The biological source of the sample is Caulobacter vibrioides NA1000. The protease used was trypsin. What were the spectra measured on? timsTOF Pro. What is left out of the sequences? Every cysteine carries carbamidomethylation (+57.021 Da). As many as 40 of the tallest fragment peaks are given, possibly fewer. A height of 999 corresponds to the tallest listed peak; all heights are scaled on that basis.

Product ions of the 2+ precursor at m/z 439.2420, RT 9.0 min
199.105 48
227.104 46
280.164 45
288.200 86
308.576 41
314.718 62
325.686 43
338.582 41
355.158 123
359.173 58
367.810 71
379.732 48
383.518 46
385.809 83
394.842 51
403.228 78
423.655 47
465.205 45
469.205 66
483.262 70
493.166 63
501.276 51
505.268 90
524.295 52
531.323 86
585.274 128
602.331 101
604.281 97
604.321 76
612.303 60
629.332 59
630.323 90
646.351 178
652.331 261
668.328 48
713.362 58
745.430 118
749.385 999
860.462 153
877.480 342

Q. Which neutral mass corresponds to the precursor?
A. 876.469 Da, which is the difference m/z − 1.00728 multiplied by 2.

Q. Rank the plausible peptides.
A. KPEQFTK (highly likely, 95%)

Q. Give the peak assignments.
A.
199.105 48 unknown
227.104 46 unknown
280.164 45 unknown
288.200 86 unknown
308.576 41 unknown
314.718 62 unknown
325.686 43 unknown
338.582 41 unknown
355.158 123 internal PEQ
359.173 58 unknown
367.810 71 unknown
379.732 48 unknown
383.518 46 unknown
385.809 83 unknown
394.842 51 unknown
403.228 78 unknown
423.655 47 unknown
465.205 45 unknown
469.205 66 unknown
483.262 70 b4
493.166 63 unknown
501.276 51 unknown
505.268 90 y4-H2O
524.295 52 unknown
531.323 86 unknown
585.274 128 unknown
602.331 101 a5
604.281 97 unknown
604.321 76 unknown
612.303 60 b5-H2O
629.332 59 unknown
630.323 90 b5
646.351 178 unknown
652.331 261 y5
668.328 48 unknown
713.362 58 b6-H2O
745.430 118 unknown
749.385 999 y6
860.462 153 unknown
877.480 342 prec

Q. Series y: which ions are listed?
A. y5 and y6.

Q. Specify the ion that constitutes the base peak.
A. The annotation at m/z 749.385 is y6, which stands for the last 6 residues (PEQFTK), charge 1+.

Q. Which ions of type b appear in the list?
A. b4 and b5.